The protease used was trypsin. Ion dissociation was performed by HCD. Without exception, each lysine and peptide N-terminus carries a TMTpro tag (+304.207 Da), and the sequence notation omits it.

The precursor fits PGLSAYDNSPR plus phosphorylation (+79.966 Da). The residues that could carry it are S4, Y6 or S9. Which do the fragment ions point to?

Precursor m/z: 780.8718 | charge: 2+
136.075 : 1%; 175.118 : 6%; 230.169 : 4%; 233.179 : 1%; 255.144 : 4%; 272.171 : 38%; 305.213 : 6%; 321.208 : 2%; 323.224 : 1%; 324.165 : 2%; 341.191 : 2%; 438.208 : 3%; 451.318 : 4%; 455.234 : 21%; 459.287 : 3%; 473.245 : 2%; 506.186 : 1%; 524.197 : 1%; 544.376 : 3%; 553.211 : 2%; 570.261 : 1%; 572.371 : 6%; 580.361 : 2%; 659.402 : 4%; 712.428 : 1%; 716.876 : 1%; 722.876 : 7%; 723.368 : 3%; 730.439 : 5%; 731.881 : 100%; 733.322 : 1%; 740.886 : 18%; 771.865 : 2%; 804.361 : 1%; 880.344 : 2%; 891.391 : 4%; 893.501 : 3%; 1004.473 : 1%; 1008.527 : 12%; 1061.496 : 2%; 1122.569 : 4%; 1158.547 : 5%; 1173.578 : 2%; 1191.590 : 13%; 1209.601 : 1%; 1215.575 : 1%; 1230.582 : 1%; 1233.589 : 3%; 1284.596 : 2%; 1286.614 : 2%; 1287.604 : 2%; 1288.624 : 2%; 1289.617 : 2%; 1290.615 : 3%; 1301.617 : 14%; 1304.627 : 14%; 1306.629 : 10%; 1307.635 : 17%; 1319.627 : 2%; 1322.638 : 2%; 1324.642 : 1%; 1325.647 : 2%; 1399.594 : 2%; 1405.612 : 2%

The modified residue is S9: PGLSAYDNS[Phospho]PR. The assignment to S9 agrees with b6 at 893.501, b7 at 1008.527 and b8 at 1122.569, while the assignment to Y6 does not. Looking at b4 at 659.402, b5 at 730.439 and b7 at 1008.527, the match is with S9, not with S4.

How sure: 0.99
Identified fragments:
136.075 → immonium Y
175.118 → y1
255.144 → y2-17
272.171 → y2
305.213 → tag ion
341.191 → y3-98
455.234 → y4-98
459.287 → b2
544.376 → a3
553.211 → y4
570.261 → y5-98
572.371 → b3
659.402 → b4
712.428 → b5-18
730.439 → b5
731.881 → p-98^2
733.322 → y6-98
771.865 → p-18^2
804.361 → y7-98
891.391 → y8-98
893.501 → b6
1004.473 → y9-98
1008.527 → b7
1061.496 → y10-98
1122.569 → b8
1191.590 → b9-98